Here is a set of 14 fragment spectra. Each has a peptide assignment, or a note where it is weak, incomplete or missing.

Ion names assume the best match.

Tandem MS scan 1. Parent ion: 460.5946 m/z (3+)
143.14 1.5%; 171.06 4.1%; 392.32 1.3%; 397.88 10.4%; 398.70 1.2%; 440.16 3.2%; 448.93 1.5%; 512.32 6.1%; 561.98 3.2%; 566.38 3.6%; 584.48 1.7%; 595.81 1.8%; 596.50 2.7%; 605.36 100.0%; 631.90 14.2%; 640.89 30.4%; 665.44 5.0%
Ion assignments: 171.06 [b_2], 397.88 [y_10-H2O+++], 512.32 [y_8++], 561.98 [y_9++], 566.38 [b_6-H2O], 584.48 [b_6], 596.50 [y_10-H2O++], 605.36 [y_10++], 631.90 [y_11-H2O++], 640.89 [y_11++], 665.44 [y_5]
Ranked matches: {"VASVNIMNYK(+8.01)PK(+8.01)": "secure"}
Molecular formula: C49[13C]12H102N12[15N]4O17S | Matched intensity: 95%

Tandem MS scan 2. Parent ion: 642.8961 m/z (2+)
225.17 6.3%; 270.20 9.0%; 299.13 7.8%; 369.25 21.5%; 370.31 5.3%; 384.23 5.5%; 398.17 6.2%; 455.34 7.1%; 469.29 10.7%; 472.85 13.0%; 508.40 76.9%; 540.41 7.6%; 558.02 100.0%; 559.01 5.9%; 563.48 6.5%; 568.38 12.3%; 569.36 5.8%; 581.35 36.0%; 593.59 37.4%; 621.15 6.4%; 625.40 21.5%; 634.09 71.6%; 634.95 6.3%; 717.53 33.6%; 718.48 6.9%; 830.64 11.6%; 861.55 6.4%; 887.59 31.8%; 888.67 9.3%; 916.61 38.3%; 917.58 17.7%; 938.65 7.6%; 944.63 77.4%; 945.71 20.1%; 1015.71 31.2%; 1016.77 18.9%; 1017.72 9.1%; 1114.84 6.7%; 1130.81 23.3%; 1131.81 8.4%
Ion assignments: 270.20 [b_3], 369.25 [y_3], 398.17 [b_5], 455.34 [b_6], 472.85 [y_9++], 508.40 [y_10++], 540.41 [a_7], 558.02 [y_11++], 563.48 [y_5-H2O], 568.38 [b_7], 569.36 [b_7 iso1], 581.35 [y_5], 593.59 [y_12++], 634.09 [precursor-H2O++], 717.53 [y_6], 718.48 [y_6 iso1], 830.64 [y_7], 887.59 [y_8], 888.67 [y_8 iso1], 916.61 [b_10], 917.58 [b_10 iso1], 944.63 [y_9], 945.71 [y_9 iso1], 1015.71 [y_10], 1016.77 [y_10 iso1], 1114.84 [y_11], 1130.81 [b_12], 1131.81 [b_12 iso1]
Ranked matches: {"VAVAGGIK(+8.01)PDTIK(+8.01)": "secure"}
Molecular formula: C45[13C]12H101N11[15N]4O17 | Matched intensity: 88%

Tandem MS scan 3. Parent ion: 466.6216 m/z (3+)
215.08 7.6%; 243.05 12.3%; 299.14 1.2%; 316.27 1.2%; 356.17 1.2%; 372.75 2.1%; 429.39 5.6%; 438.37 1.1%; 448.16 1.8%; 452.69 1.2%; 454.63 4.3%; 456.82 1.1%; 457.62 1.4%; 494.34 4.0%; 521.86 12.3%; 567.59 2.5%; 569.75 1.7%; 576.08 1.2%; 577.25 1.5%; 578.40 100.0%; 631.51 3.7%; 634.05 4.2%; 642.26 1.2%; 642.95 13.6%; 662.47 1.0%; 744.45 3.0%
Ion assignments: 215.08 [a_2], 243.05 [b_2], 372.75 [y_6++], 429.39 [y_7++], 494.34 [y_4], 521.86 [y_9++], 578.40 [y_10++], 631.51 [y_5], 634.05 [y_11-H2O++], 642.95 [y_11++], 744.45 [y_6]
Ranked matches: {"LELNAIIHPIVR(+10.01)": "secure"}
Molecular formula: C58[13C]6H110N14[15N]4O16 | Matched intensity: 88%

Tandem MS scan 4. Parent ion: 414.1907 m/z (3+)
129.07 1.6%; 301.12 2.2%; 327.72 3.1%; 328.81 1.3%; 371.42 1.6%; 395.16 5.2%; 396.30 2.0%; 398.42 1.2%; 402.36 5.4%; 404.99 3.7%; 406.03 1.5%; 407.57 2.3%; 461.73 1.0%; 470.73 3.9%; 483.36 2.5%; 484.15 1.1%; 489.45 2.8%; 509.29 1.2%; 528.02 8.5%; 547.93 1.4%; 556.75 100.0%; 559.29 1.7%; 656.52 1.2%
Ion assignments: 301.12 [b_4], 470.73 [y_7++], 528.02 [y_8++], 556.75 [y_9++]
Ranked matches: {"GAGDENFDHLR(+10.01)": "probable"}
Molecular formula: C45[13C]6H75N13[15N]4O19 | Matched intensity: 73%

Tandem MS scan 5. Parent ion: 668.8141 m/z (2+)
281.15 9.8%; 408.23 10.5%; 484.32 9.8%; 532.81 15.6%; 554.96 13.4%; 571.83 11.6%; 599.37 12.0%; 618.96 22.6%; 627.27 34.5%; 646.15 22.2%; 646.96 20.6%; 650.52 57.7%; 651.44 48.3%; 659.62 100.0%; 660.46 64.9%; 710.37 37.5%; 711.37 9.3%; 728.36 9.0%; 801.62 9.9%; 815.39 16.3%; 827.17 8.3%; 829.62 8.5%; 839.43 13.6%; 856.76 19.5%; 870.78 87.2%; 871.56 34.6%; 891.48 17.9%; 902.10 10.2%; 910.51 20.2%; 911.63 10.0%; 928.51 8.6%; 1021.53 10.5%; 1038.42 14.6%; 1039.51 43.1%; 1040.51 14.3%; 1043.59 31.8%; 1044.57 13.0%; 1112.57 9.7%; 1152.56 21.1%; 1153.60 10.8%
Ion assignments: 281.15 [b_2-NH3 or y_2-H2O], 627.27 [b_5], 659.62 [precursor-H2O++], 710.37 [y_5], 728.36 [b_6], 839.43 [y_6], 891.48 [b_7], 910.51 [y_7], 911.63 [y_7 iso1], 1021.53 [y_8-H2O or b_8-NH3], 1038.42 [b_8], 1039.51 [y_8], 1040.51 [y_8 iso1], 1152.56 [b_9], 1153.60 [b_9 iso1]
Ranked matches: {"MR(+10.01)EAETYFNR(+10.01)": "secure"}
Molecular formula: C44[13C]12H85N9[15N]8O18S | Matched intensity: 39%

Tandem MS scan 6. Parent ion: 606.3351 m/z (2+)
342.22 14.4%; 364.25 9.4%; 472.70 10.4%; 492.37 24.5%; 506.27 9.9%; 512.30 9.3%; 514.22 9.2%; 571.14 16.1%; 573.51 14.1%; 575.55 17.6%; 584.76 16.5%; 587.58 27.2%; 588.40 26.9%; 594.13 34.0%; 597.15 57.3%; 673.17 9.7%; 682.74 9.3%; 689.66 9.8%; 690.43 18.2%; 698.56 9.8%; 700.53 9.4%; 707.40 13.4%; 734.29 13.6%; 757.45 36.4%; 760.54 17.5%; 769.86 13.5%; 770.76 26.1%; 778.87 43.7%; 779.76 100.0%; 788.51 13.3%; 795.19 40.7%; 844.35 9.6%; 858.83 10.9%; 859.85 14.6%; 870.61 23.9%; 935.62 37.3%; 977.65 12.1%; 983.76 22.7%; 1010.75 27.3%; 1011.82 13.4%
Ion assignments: 342.22 [b_3], 492.37 [y_9++], 512.30 [b_5], 587.58 [y_5], 597.15 [precursor-H2O++], 700.53 [y_6], 757.45 [y_7], 870.61 [y_8], 983.76 [y_9]
Ranked matches: {"VEIIGLHDTSK": "secure"}
Molecular formula: C53H90N14O18 | Matched intensity: 26% | Peptide ends: one end was not made by the enzyme

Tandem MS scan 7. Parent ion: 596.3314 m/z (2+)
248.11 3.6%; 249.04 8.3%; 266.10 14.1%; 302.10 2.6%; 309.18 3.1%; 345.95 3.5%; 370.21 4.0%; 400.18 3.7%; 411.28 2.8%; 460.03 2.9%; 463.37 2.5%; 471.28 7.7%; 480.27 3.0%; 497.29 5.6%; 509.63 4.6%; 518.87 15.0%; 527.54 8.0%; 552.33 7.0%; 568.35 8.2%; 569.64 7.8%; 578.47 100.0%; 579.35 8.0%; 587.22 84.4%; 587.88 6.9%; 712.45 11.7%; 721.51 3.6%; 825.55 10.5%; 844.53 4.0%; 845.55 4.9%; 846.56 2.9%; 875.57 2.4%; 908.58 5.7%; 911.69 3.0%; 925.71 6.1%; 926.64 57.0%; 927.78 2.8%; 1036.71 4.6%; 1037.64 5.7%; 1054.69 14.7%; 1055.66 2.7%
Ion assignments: 248.11 [b_2-H2O], 249.04 [b_2-NH3], 266.10 [b_2], 370.21 [y_4], 463.37 [b_4-NH3], 471.28 [y_5], 480.27 [b_4], 518.87 [y_11-H2O++], 587.22 [precursor-H2O++], 712.45 [y_8], 721.51 [b_7], 825.55 [y_9], 908.58 [y_10-H2O], 926.64 [y_10], 927.78 [y_10 iso1], 1036.71 [y_11-H2O], 1054.69 [y_11], 1055.66 [y_11 iso1]
Ranked matches: {"HQTLLGATGTGK(+8.01)": "secure"}
Molecular formula: C44[13C]6H86N14[15N]2O17 | Matched intensity: 56%

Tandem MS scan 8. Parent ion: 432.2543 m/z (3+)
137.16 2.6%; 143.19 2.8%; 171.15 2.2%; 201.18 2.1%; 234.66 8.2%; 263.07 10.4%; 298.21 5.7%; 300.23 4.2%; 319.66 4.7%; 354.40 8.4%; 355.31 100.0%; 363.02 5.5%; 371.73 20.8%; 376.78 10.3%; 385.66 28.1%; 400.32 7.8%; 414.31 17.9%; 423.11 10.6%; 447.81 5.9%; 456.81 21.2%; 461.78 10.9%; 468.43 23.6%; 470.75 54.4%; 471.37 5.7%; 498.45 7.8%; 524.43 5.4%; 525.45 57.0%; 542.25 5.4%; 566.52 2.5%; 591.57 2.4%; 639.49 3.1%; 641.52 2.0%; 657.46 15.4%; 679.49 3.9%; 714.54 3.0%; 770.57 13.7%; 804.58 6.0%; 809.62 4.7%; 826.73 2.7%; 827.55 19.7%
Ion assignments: 298.21 [y_2], 300.23 [b_2], 355.31 [y_3], 376.78 [b_6-H2O++], 385.66 [b_6++], 414.31 [b_7++], 461.78 [b_8-H2O++], 468.43 [y_4], 470.75 [b_8++], 498.45 [y_9++], 524.43 [b_4-H2O], 525.45 [y_5], 566.52 [y_10++], 639.49 [b_5-H2O], 657.46 [b_5], 770.57 [b_6], 809.62 [b_7-H2O], 827.55 [b_7]
Ranked matches: {"YK(+8.01)LEDLGLGLR(+10.01)": "secure"}
Molecular formula: C46[13C]12H97N9[15N]6O17 | Matched intensity: 73%

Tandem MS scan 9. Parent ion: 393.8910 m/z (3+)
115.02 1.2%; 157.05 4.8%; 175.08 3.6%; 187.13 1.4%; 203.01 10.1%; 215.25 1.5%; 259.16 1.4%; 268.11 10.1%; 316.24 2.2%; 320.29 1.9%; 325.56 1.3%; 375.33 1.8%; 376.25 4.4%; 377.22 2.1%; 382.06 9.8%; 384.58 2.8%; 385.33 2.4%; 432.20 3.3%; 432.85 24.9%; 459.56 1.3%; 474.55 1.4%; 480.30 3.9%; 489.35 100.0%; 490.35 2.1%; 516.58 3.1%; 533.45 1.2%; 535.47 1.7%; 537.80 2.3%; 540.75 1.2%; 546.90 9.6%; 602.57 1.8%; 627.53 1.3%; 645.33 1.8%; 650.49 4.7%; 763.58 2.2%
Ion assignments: 175.08 [a_2], 203.01 [b_2], 268.11 [y_4++], 316.24 [b_3], 382.06 [y_6++], 432.85 [y_7++], 480.30 [y_8-H2O++], 489.35 [y_8++], 537.80 [y_9-H2O++], 546.90 [y_9++], 650.49 [y_5], 763.58 [y_6]
Ranked matches: {"SDITIDFK(+8.01)PK(+8.01)": "secure"}
Molecular formula: C41[13C]12H86N8[15N]4O17 | Matched intensity: 80%

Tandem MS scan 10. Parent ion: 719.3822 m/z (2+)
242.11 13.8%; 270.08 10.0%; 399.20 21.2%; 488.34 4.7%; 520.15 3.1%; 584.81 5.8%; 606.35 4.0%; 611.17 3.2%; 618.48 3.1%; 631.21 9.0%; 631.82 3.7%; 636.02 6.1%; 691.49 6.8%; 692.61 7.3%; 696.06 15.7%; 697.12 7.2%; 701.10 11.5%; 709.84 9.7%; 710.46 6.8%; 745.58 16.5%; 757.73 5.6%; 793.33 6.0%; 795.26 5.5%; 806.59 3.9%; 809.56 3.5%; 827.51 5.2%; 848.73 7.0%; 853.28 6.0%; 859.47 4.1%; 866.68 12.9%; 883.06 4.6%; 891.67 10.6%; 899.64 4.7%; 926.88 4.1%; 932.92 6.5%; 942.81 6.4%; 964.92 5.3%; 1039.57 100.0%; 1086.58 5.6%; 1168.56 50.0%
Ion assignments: 242.11 [a_2], 270.08 [b_2], 399.20 [b_3], 488.34 [y_4], 584.81 [y_10++], 611.17 [b_5], 710.46 [precursor-H2O++], 793.33 [a_7], 809.56 [y_7-H2O], 827.51 [y_7], 1039.57 [y_9], 1168.56 [y_10]
Ranked matches: {"(+57.02)-VIEPDLPELEAR": "outside chance"}

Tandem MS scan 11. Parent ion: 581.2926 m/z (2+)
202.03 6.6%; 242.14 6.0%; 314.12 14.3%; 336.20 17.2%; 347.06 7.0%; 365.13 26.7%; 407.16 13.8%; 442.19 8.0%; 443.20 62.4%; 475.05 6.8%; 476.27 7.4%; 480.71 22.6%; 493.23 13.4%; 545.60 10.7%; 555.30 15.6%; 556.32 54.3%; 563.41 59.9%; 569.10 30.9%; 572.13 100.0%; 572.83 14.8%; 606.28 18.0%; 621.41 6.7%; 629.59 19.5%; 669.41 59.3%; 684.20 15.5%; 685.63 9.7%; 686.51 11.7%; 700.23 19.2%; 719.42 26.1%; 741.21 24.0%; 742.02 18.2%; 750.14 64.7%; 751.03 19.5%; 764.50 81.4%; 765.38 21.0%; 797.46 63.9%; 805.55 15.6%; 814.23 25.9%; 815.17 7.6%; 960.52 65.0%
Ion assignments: 202.03 [b_2], 314.12 [y_2], 347.06 [b_3-H2O], 365.13 [b_3], 443.20 [y_3], 476.27 [b_4-NH3], 480.71 [y_7++], 493.23 [b_4], 556.32 [y_4], 572.13 [precursor-H2O++], 606.28 [b_5], 669.41 [y_5], 719.42 [b_6], 797.46 [y_6], 960.52 [y_7]
Ranked matches: {"NSYQLIEER(+10.01)": "secure"}
Molecular formula: C43[13C]6H78N10[15N]4O18 | Matched intensity: 50%

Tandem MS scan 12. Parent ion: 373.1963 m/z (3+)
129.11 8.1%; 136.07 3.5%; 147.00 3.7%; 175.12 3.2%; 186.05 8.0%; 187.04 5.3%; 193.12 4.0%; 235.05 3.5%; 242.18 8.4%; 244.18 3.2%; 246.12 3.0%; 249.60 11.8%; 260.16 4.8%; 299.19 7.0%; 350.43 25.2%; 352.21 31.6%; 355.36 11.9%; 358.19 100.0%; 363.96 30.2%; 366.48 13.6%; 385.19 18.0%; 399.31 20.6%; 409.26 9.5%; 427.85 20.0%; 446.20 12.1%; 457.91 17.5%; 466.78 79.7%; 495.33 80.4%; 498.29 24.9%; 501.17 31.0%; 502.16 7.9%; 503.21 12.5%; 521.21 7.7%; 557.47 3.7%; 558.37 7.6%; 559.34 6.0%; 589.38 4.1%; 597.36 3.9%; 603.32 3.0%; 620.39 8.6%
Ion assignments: 129.11 [b_1], 136.07 [immonium Y], 175.12 [y_1], 186.05 [b_2], 249.60 [y_4++], 299.19 [y_5++], 385.19 [y_7++], 399.31 [y_3], 457.91 [y_8-H2O++], 466.78 [y_8++], 495.33 [y_9++], 498.29 [y_4], 503.21 [b_5-H2O], 521.21 [b_5], 597.36 [y_5], 620.39 [b_6]
Ranked matches: {"(+57.02)-AGYTAVVSHR": "favoured"}

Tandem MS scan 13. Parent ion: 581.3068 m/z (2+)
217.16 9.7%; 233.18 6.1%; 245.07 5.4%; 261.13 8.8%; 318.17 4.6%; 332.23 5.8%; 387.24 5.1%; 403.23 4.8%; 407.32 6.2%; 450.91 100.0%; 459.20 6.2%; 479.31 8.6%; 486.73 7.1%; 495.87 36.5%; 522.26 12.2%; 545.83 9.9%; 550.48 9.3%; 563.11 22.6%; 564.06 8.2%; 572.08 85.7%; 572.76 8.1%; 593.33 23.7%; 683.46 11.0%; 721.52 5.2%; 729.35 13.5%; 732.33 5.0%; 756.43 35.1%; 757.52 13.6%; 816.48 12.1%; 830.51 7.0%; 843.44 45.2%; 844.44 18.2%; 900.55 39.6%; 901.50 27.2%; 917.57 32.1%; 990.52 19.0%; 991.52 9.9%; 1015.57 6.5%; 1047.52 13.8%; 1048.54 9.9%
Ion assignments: 217.16 [a_2], 245.07 [b_2], 261.13 [y_2], 318.17 [a_3], 332.23 [y_3], 459.20 [y_8++], 479.31 [y_4], 572.08 [precursor-H2O++], 683.46 [b_6], 729.35 [y_6], 816.48 [y_7], 830.51 [b_7], 901.50 [b_8], 917.57 [y_8], 1015.57 [b_9], 1047.52 [y_9-NH3], 1048.54 [y_9-NH3 iso1]
Ranked matches: {"(+26.02)-AFTSHLFANK": "outside chance"}

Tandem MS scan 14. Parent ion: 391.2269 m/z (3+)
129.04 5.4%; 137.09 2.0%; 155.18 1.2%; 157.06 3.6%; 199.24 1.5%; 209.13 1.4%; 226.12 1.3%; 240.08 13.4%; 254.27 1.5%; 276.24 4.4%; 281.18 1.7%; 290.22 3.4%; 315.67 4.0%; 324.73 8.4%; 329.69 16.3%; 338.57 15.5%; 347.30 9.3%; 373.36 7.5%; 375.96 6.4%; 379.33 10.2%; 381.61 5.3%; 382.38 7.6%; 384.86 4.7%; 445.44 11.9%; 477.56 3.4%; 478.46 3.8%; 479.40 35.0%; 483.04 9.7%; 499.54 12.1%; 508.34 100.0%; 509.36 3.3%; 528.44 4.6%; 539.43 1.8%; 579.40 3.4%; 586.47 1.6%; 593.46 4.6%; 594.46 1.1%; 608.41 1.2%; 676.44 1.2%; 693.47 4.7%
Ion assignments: 157.06 [b_2], 240.08 [b_5++ or y_4++], 290.22 [b_6++], 347.30 [b_7++ or b_4-H2O], 382.38 [y_3], 478.46 [b_5], 479.40 [y_4], 499.54 [y_9-H2O++], 508.34 [y_9++], 579.40 [b_6], 593.46 [y_5], 594.46 [y_5 iso1], 693.47 [b_7]
Ranked matches: {"GVAHLTNPQVK(+8.01)": "secure"}
Molecular formula: C45[13C]6H86N14[15N]2O15 | Matched intensity: 60%

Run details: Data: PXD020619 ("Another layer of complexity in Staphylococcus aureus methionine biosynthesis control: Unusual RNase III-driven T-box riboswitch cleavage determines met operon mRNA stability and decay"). Sample source (organism): Staphylococcus aureus subsp. aureus str. Newman. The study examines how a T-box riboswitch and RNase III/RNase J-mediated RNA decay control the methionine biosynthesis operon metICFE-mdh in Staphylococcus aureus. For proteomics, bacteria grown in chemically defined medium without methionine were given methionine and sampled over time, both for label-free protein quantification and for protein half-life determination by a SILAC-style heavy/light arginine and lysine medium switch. The proteins underwent trypsin digestion. Low-resolution MS/MS; allow 0.5 m/z on fragment masses.